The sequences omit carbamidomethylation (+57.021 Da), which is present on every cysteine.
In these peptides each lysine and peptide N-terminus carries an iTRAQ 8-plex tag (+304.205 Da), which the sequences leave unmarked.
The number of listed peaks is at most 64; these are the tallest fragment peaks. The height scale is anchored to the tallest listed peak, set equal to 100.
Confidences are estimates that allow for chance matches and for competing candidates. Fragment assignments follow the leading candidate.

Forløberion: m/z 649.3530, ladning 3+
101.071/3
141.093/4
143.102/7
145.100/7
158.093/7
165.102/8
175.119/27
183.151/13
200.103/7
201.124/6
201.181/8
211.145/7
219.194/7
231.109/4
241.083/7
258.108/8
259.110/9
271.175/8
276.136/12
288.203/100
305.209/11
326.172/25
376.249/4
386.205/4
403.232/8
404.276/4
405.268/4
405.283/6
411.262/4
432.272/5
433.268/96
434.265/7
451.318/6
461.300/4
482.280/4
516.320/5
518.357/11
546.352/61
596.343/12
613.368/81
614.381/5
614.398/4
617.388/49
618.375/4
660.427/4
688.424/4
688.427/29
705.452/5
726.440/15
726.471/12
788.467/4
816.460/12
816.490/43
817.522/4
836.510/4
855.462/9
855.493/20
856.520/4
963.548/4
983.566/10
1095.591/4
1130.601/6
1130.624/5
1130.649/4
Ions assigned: {"175.119": "y1 +R", "288.203": "y2 +L", "403.232": "y3 +D", "516.320": "y4 +L", "613.368": "y5 +P", "726.440": "y6 +I", "855.493": "y7 +E", "983.566": "y8 +Q", "1130.624": "y9 +F", "433.268": "b1 +Q", "546.352": "b2 +I", "617.388": "b3 +A", "688.427": "b4 +A", "816.490": "b5 +Q", "963.548": "b6 +F", "158.093": "y1-NH3", "271.175": "y2-NH3", "386.205": "y3-NH3", "596.343": "y5-NH3", "405.283": "a1", "518.357": "a2", "183.151": "IP-CO internal", "200.103": "AQ internal", "211.145": "IP internal", "258.108": "QE internal", "276.136": "QF internal", "326.172": "PLD internal", "101.071": "imm(Q)"}
Ranked matches:
- QIAAQFQEIPLDLR | 99%
Elemental formula: C81[13C]7H144N23[15N]O25
Calculated monoisotopic mass: 1945.0940 Da
Matched intensity: 77%
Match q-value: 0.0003
From protein: Eukaryotic translation initiation factor 3 subunit F (Ahy_A10g049714, A0A444X2Q0)
Protein positions: 159-172
Taxon: Arachis hypogaea
Measured neutral mass: 1945.037 Da
Order not shown by the fragments: none

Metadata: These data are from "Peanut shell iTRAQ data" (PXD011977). Derived from Arachis hypogaea. The sample: run type: fraction series; material: shell; extract: high-pH reversed-phase peptide fraction; itraq channels: mixed treatment conditions. The sample was digested using trypsin. Tandem mass spectra were obtained on TripleTOF 5600.